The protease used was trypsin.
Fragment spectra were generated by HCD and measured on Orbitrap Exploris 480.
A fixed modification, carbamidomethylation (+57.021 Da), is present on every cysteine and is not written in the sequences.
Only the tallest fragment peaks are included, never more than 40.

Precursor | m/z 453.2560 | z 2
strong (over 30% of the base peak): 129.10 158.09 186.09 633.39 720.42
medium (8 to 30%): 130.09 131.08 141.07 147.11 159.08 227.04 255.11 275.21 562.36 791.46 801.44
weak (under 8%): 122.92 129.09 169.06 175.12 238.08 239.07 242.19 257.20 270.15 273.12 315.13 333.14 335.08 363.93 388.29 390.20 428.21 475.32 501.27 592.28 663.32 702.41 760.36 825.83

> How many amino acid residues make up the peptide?
Peptide length = 9 residues.

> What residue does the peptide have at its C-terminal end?
It is lysine (K).

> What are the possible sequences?
- NASASSLKK (firm, 99%)

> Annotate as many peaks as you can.
m/z 129.10: y1-H2O+
m/z 130.09: y1-NH3+
m/z 131.08: int AS-CO
m/z 141.07: int AS-H2O
m/z 147.11: y1+
m/z 158.09: a2+
m/z 159.08: int AS
m/z 169.06: b2-NH3+
m/z 186.09: b2+
m/z 242.19: int LK
m/z 255.11: b3-H2O+
m/z 257.20: y2-H2O+
m/z 273.12: b3+
m/z 275.21: y2+
m/z 333.14: int SASS
m/z 388.29: y3+
m/z 475.32: y4+
m/z 562.36: y5+
m/z 633.39: y6+
m/z 702.41: y7-H2O+
m/z 720.42: y7+
m/z 791.46: y8+

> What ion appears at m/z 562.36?
m/z 562.36 = y5+; the last 5 residues (SSLKK), charge 1+.